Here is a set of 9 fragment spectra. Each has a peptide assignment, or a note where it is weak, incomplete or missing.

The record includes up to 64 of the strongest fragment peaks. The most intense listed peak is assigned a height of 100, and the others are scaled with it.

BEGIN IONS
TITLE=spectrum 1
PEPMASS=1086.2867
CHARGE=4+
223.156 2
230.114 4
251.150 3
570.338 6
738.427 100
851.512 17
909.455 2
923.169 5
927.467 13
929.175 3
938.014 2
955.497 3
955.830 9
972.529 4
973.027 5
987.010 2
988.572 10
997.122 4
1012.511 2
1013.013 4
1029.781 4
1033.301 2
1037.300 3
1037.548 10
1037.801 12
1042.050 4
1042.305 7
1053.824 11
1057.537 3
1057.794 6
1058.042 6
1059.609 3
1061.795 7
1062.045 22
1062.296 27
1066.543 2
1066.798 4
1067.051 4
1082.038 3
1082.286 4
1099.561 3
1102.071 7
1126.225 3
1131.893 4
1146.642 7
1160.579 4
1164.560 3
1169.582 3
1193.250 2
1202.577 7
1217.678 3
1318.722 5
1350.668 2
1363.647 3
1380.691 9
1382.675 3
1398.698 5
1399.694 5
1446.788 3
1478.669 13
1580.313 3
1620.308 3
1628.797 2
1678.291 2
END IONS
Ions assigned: none made
Likeliest peptide: unknown

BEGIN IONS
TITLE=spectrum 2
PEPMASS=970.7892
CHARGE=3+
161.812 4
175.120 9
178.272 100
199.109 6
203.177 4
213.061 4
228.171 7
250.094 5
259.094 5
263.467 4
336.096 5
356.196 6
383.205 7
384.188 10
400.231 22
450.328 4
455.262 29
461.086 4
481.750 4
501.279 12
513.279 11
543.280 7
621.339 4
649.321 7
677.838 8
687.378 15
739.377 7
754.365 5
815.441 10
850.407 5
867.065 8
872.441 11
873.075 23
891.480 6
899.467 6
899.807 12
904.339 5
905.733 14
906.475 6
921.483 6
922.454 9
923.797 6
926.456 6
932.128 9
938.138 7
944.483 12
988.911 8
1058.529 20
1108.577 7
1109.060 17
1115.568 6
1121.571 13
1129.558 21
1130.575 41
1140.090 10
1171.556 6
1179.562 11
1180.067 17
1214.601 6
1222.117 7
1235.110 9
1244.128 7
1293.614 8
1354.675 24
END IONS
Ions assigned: none made
Likeliest peptide: no confident match

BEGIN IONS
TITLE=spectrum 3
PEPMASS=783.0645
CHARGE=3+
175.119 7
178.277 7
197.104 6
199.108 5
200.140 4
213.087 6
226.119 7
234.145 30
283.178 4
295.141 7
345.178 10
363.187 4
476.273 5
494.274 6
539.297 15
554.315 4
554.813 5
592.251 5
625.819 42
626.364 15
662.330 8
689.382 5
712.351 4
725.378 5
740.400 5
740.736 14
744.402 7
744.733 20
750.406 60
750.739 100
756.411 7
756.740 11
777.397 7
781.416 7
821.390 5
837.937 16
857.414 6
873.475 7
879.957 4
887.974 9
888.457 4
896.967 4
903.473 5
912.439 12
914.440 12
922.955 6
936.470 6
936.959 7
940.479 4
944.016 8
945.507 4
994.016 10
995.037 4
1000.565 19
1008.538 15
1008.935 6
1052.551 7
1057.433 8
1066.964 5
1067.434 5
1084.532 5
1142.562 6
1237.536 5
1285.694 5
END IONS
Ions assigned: none made
Likeliest peptide: no peptide assigned

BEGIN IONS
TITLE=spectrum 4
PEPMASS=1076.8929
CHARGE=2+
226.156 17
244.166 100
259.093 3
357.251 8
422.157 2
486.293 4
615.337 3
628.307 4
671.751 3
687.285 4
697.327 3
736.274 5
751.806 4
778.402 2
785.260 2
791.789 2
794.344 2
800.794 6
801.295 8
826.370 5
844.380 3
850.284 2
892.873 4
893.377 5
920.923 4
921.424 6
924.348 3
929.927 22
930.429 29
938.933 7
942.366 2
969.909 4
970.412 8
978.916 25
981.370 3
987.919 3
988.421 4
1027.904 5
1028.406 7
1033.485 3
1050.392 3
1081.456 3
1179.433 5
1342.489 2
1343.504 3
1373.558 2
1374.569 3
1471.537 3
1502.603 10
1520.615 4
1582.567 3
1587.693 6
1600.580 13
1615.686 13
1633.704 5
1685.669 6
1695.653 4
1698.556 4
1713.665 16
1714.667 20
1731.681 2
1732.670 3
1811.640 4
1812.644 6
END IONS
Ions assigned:
* 244.166 = y2 +PK
* 357.251 = y3 +I
* 486.293 = y4 +E
* 615.337 = y5 +E
* 778.402 = y6 +Y
* 226.156 = y2-H2O
* 1033.485 = y9-H3PO4
* 628.307 = b6-H3PO4
* 924.348 = b8-H3PO4
* 981.370 = b9-H3PO4
* 785.260 = b13-H3PO4++
* 1698.556 = b14-H3PO4
* 1811.640 = b15-H3PO4
* 1027.904 = precursor-H3PO4++
* 422.157 = internal EYE
* 1028.406 = precursor-H3PO4++ M+1
* 1812.644 = b15-H3PO4 M+1
Likeliest peptide: T(ph)ASETRS(ph)EGS(ph)EYEEIPK
How sure: tentative
Alternative assignments: TAS(ph)ETRS(ph)EGS(ph)EYEEIPK, speculative; T(ph)AS(ph)ETRSEGS(ph)EYEEIPK, speculative; TASET(ph)RS(ph)EGS(ph)EYEEIPK, speculative
The peaks do not settle the modification site.

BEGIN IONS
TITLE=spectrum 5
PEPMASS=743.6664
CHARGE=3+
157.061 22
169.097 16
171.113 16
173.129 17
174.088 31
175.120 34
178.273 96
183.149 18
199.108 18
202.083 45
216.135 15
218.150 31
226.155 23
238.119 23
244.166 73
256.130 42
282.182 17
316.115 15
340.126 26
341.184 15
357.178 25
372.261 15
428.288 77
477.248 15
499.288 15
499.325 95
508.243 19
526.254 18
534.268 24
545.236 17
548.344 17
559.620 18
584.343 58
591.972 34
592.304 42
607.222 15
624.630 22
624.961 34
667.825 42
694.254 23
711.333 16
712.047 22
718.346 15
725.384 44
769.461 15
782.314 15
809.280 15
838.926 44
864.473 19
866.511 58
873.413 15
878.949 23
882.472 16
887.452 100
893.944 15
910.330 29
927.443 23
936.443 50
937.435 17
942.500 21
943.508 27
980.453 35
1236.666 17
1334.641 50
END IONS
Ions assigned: none made
Likeliest peptide: not identified

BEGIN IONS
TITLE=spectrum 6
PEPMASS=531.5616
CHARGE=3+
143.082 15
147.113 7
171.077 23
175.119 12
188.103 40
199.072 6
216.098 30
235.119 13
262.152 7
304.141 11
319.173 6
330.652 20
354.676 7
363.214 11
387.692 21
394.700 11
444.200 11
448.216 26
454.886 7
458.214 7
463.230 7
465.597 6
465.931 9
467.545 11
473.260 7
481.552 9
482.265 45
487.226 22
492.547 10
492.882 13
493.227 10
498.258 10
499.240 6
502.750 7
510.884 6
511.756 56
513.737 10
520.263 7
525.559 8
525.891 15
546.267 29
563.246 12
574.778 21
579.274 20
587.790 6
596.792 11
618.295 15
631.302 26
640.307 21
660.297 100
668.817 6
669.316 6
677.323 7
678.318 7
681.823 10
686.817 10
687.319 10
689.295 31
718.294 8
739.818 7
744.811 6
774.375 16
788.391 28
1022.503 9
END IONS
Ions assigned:
* 175.119 = y1 +R
* 262.152 = y2 +S
* 319.173 = y3 +G
* 448.216 = y4 +E
* 563.246 = y5 +D
* 660.297 = y6 +P
* 330.652 = y6++
* 788.391 = y7 +K
* 394.700 = y7++
* 463.230 = y8++ +H
* 1022.503 = y9 +P
* 511.756 = y9++
* 689.295 = y12++ +STS(ph)
* 739.818 = y13++ +T
* 216.098 = b2 +NT
* 502.750 = y9-H2O++
* 546.267 = y10-H3PO4++
* 596.792 = y11-H3PO4++
* 640.307 = y12-H3PO4++
* 199.072 = b2-NH3
* 188.103 = a2
* 525.559 = precursor-H2O+++
* 525.891 = precursor-NH3+++
* 235.119 = internal PH
* 363.214 = internal PHK
Likeliest peptide: NTSTS(ph)PHKPDEGSR
How sure: firm
Calculated monoisotopic mass: 1591.6628 Da

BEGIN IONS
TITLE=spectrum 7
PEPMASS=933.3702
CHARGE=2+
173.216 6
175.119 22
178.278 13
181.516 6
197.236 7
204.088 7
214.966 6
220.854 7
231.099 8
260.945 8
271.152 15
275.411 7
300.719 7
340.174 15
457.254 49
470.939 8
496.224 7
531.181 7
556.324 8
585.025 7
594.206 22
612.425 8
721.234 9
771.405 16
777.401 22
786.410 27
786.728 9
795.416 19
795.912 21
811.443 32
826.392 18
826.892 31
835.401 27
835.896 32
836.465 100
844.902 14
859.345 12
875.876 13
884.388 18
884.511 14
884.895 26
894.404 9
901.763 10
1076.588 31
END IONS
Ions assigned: none made
Likeliest peptide: unidentified

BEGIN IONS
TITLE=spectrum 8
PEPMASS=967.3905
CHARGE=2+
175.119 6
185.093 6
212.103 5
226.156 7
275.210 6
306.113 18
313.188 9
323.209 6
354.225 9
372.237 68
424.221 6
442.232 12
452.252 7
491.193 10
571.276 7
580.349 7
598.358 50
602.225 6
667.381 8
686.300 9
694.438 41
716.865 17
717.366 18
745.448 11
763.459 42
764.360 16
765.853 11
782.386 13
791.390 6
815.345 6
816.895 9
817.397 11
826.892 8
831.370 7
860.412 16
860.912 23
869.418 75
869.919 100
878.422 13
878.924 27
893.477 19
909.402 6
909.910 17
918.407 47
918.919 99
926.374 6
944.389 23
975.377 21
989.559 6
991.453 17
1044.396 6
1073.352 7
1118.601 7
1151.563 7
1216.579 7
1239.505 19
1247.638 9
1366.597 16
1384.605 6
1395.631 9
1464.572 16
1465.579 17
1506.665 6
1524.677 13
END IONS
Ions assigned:
* 1073.352 = y9
* 372.237 = b3 +SKR
* 694.438 = b6 +PPK
* 1216.579 = b10
* 765.853 = b13++ +EGQ
* 831.370 = b14++ +M
* 306.113 = y3-H3PO4
* 491.193 = y5-H3PO4
* 975.377 = y9-H3PO4
* 1464.572 = y13-H3PO4
* 354.225 = b3-H2O
* 763.459 = b7-H3PO4
* 989.559 = b9-H3PO4
* 1118.601 = b10-H3PO4
* 1247.638 = b11-H3PO4
* 716.865 = b13-H3PO4++
* 782.386 = b14-H3PO4++
* 918.407 = precursor-H3PO4++
* 323.209 = internal PPK
* 717.366 = b13-H3PO4++ M+1
* 918.919 = precursor-H3PO4++ M+1
* 1465.579 = y13-H3PO4 M+1
Likeliest peptide: SKRPPKS(ph)PEEEGQMS(ph)S
How sure: good
Alternative assignments: SKRPPKS(ph)PEEEGQMSS(ph), speculative
The peaks do not settle the modification site.
Calculated monoisotopic mass: 1932.7690 Da

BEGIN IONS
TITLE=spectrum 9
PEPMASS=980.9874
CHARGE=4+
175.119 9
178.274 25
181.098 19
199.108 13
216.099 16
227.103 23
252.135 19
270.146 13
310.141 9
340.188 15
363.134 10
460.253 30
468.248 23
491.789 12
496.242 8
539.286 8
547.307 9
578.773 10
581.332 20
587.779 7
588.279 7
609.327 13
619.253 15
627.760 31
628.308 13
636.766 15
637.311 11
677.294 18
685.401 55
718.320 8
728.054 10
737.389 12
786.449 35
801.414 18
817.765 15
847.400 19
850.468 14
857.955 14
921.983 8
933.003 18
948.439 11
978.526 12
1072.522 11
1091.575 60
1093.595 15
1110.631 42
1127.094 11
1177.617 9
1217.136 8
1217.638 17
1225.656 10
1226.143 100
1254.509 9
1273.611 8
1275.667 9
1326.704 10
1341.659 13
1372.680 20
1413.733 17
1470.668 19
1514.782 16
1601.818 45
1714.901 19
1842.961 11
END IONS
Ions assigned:
* 175.119 = y1 +R
* 460.253 = y4 +PTS
* 685.401 = y6 +PK
* 786.449 = y7 +T
* 491.789 = y9++ +PV
* 1110.631 = y10 +Q
* 1225.656 = y11 +D
* 1326.704 = y12 +T
* 1413.733 = y13 +S
* 1514.782 = y14 +T
* 1601.818 = y15 +S
* 801.414 = y15++
* 1714.901 = y16 +I
* 857.955 = y16++
* 1842.961 = y17 +Q
* 921.983 = y17++
* 978.526 = y18++ +L
* 1091.575 = y20++ +PE
* 728.054 = y20+++
* 1127.094 = y21++ +A
* 1177.617 = y22++ +T
* 1226.143 = y23++ +P
* 817.765 = y23+++
* 1275.667 = y24++ +V
* 216.099 = b2 +TN
* 363.134 = b3 +M(ox)
* 636.766 = b11++
* 1470.668 = b13 +VV
* 1093.595 = y10-NH3
* 547.307 = y10-NH3++
* 1217.136 = y23-H2O++
* 1217.638 = y23-NH3++
* 847.400 = b8-H3PO4
* 1254.509 = b11-H2O
* 587.779 = b11-H3PO4++
* 627.760 = b11-H2O++
* 1273.611 = b12-H3PO4
* 637.311 = b12-H3PO4++
* 677.294 = b12-H2O++
* 1372.680 = b13-H3PO4
* 181.098 = internal PT-H2O
* 199.108 = internal PT
* 227.103 = internal PE
* 252.135 = internal PTA-H2O
* 270.146 = internal PTA
* 340.188 = internal PEL
* 468.248 = internal PELQ
* 496.242 = internal PTAPE
* 581.332 = internal PELQI
* 609.327 = internal PTAPEL
* 588.279 = b11-H3PO4++ M+1
Likeliest peptide: TNM(ox)SSVKT(ph)PETVVPTAPELQISTSTDQPVTPKPTSR
How sure: tentative
Alternative assignments: TNM(ox)SS(ph)VKTPETVVPTAPELQISTSTDQPVTPKPTSR, speculative; TNM(ox)S(ph)SVKTPETVVPTAPELQISTSTDQPVTPKPTSR, speculative
The peaks do not settle the modification site.

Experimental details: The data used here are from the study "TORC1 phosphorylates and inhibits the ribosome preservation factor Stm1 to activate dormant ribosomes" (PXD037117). The study covers Saccharomyces cerevisiae and Homo sapiens. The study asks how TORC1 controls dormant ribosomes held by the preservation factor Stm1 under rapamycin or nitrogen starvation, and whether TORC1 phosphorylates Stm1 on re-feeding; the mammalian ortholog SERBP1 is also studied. Instrument for these spectra: Orbitrap Fusion Lumos.